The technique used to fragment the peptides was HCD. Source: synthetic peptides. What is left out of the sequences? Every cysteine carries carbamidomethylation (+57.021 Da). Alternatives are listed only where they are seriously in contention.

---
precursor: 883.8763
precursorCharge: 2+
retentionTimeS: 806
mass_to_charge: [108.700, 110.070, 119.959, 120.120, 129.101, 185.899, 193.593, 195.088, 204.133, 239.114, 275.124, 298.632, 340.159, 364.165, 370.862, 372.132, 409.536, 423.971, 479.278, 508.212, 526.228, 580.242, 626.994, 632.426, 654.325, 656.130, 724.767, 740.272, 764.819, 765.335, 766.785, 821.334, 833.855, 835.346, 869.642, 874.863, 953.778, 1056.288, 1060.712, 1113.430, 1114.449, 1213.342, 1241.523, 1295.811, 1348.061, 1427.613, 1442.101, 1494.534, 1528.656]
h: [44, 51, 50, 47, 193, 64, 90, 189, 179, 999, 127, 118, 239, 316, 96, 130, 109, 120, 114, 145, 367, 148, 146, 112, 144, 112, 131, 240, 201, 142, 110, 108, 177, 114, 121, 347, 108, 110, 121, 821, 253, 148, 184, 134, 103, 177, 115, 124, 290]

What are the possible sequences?
THTGEKPFECSECGK
Conf.: very high

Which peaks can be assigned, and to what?
110.070,Imm-H
129.101,y1-H2O
204.133,y2
239.114,b2
340.159,b3
364.165,y3
508.212,b5-H2O
526.228,b5
580.242,y5
654.325,b6
740.272,y6
764.819,y13++
874.863,precursor-H2O++
1113.430,y9
1241.523,y10
1427.613,y12
1528.656,y13